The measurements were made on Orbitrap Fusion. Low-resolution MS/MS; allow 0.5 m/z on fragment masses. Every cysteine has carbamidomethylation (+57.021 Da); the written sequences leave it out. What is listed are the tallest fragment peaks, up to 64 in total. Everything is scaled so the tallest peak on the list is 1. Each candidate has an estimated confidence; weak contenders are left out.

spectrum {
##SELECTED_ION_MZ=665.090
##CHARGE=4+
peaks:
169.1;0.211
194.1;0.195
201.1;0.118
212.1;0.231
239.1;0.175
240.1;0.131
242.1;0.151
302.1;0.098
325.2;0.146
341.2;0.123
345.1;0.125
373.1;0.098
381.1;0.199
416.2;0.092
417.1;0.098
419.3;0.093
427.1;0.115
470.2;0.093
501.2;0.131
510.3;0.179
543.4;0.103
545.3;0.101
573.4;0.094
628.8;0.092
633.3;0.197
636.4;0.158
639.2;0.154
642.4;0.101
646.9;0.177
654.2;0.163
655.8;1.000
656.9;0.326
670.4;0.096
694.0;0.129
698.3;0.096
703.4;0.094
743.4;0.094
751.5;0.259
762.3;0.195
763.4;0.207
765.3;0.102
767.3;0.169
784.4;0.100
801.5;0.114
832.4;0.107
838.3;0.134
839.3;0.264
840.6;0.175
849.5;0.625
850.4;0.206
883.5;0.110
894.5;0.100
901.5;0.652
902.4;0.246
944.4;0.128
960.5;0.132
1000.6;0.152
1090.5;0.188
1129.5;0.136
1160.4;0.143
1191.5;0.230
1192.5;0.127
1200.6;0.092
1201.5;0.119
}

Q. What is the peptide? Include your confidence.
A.
* GK[+8.0142]PNIGQEQPVDDAAEVPQR[+10.0083]EPEK[+8.0142] (99%)

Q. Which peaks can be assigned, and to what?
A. b2 194.1; y3 381.1; y4 510.3; b12(2+) or y11(2+) 636.4; b13(2+) or y12(2+) 694.0; b7 703.4; y13(2+) 751.5; b8 832.4; y15(2+) 849.5; y7-H2O 883.5; y7 901.5; y7 13C 902.4; b9 960.5; y8 1000.6; y9 1129.5; y10 1200.6

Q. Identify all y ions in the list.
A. y3, y4, y7, y8, y9, y10, y13 and y15.

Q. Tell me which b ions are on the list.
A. b2, b7, b8 and b9.

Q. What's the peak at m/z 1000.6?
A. The ion y8 gives the peak at m/z 1000.6; it corresponds to the last 8 residues (VPQREPEK), charge 1+.

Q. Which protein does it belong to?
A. Protein OS-9 (OS9, Q13438), residues 379 to 402.